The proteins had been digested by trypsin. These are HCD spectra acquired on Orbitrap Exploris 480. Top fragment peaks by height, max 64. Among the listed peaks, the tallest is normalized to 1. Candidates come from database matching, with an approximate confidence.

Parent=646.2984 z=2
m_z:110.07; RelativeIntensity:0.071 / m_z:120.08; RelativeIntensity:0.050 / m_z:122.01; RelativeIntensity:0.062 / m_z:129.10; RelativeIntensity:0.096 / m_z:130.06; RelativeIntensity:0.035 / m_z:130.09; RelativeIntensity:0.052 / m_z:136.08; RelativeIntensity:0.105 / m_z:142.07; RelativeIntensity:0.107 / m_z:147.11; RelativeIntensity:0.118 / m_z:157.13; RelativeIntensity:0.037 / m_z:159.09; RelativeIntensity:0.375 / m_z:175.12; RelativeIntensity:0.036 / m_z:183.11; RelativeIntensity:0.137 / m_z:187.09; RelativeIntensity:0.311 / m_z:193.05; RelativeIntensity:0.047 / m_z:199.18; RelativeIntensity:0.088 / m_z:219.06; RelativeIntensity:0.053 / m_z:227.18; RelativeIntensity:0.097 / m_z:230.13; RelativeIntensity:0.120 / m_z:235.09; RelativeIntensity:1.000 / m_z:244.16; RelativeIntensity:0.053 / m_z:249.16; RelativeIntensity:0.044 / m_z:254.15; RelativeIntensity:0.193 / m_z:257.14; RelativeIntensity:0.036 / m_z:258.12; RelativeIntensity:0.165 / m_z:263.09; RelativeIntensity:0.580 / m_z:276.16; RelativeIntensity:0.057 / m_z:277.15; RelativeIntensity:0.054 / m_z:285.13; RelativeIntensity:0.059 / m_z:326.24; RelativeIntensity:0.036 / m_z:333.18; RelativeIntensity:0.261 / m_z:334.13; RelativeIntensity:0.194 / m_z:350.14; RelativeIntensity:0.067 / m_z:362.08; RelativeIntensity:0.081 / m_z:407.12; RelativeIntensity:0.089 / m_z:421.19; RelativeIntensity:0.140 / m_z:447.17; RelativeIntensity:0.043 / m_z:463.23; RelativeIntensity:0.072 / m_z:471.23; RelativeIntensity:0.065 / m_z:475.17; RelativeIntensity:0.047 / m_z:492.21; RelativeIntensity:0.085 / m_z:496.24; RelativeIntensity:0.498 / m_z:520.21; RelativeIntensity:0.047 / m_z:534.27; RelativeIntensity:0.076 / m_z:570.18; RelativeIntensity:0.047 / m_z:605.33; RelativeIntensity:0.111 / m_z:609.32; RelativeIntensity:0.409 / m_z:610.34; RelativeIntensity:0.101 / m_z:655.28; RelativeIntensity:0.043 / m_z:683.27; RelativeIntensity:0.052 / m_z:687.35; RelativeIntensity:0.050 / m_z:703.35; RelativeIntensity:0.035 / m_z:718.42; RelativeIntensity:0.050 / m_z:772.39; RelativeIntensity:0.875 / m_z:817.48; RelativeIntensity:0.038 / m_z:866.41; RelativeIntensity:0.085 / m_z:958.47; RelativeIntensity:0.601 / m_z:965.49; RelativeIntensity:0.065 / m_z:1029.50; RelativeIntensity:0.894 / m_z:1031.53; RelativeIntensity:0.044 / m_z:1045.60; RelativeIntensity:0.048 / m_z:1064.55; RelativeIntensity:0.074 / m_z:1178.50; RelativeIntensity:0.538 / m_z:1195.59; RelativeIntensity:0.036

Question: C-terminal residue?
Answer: Lysine, K.

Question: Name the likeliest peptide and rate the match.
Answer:
1. LC[Methylthio]AWYLYGEK (confidence 99%)

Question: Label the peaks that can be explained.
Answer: 235.09 [a2]; 1029.50 [y8]; 772.39 [y6]; 958.47 [y7]; 263.09 [b2]; 1178.50 [y9]; 496.24 [y4]; 609.32 [y5]; 159.09 [imm. W]; 333.18 [y3]; 334.13 [b3]; 421.19 [internal AWY]; 147.11 [y1]; 136.08 [imm. Y]; 129.10 [y1-H2O]; 407.12 [internal C[Methylthio]AW]; 492.21 [a4]; 534.27 [internal AWYL]; 471.23 [y7-NH3++]; 276.16 [y2]; 277.15 [internal YL]; 130.09 [y1-NH3]; 683.27 [b5]; 570.18 [internal C[Methylthio]AWY]; 520.21 [b4]; 249.16 [internal YL-CO]